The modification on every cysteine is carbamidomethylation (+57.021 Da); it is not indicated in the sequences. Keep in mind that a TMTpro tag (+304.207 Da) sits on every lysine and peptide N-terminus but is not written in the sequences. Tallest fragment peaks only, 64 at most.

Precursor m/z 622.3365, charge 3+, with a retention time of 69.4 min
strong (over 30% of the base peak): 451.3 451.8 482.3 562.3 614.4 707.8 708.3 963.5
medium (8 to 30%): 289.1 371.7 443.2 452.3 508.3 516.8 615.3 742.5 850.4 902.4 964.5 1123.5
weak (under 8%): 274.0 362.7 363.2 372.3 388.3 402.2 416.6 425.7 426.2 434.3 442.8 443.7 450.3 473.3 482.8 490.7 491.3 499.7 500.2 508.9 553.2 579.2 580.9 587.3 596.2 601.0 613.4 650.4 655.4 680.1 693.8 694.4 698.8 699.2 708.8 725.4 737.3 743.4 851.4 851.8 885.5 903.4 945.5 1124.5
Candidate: ETDSLLCQYK
Certainty: confident
Mods: only the fixed ones
Molecular formula: C69[13C]14H135N15[15N]4O26S
Monoisotopic mass: 1863.9897 Da
Bond coverage: 7 of 9
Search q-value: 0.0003
Protein match: peptidylprolyl isomerase (KY5_1441c, A0A291Q428)
Location: 243-252
Precursor neutral mass: 1863.988 Da
Order taken from the database: E1-D3
Peak annotations:
m/z 371.7: y3 2+
m/z 425.7: b5 2+
m/z 451.3: y1
m/z 451.8: y4 2+
m/z 473.3: b6-H2O 2+
m/z 482.3: b6 2+
m/z 508.3: y5 2+
m/z 553.2: b7-H2O 2+
m/z 562.3: b7 2+
m/z 614.4: y2
m/z 615.3: y2 isotope
m/z 650.4: b3
m/z 707.8: b9 2+
m/z 725.4: y3-NH3
m/z 737.3: b4
m/z 742.5: y3
m/z 743.4: y3 isotope
m/z 850.4: b5
m/z 851.4: b5 isotope
m/z 885.5: y4-NH3
m/z 902.4: y4
m/z 903.4: y4 isotope
m/z 963.5: b6
m/z 964.5: b6 isotope
m/z 1123.5: b7
m/z 1124.5: b7 isotope

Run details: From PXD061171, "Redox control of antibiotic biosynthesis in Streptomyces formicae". Species of origin: Streptomyces formicae. The study examines how the formicamycin biosynthetic gene cluster in Streptomyces formicae is regulated by its pathway-specific regulators, including the redox-sensitive MarR-family repressor ForJ. Whole-cell proteomics compared wild type with a forJ deletion mutant grown on solid medium, using TMT16plex multiplexing with high-pH reversed-phase fractionation. Sample details: material: whole-cell biomass; medium: SFM agar; time: 5 days growth. Enzyme: trypsin. Instrument: Orbitrap Eclipse (fragmentation by CID). Low-resolution MS/MS; allow 0.5 m/z on fragment masses.